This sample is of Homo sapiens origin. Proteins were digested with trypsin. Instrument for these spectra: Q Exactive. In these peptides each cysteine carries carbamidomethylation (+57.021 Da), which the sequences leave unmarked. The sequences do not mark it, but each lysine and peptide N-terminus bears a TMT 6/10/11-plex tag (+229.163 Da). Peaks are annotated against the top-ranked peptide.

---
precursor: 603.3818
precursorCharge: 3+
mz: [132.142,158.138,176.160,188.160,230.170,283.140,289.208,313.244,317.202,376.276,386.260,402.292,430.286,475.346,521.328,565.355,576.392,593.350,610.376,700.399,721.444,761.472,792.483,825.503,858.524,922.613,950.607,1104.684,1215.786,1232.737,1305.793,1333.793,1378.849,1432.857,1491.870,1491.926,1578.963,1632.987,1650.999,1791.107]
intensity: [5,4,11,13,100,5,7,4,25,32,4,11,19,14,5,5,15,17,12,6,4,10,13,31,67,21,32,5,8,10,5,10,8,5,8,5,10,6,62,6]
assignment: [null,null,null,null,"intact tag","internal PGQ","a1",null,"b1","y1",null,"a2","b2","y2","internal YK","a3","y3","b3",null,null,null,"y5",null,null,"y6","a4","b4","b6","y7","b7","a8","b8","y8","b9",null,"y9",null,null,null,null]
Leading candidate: SIYKPGQTVK (99%)
Mods: only the fixed ones; Formula: C75[13C]12H145N16[15N]3O21; Calculated monoisotopic mass: 1807.1176 Da; Precursor mass error: +3.3 ppm; Intensity explained: 69%; Backbone bonds with an ion: 9 of 9; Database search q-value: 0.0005; Source protein: Alpha-2-macroglobulin (A2M, P01023); Position in protein: 136-145; Residues whose order the peaks leave open: none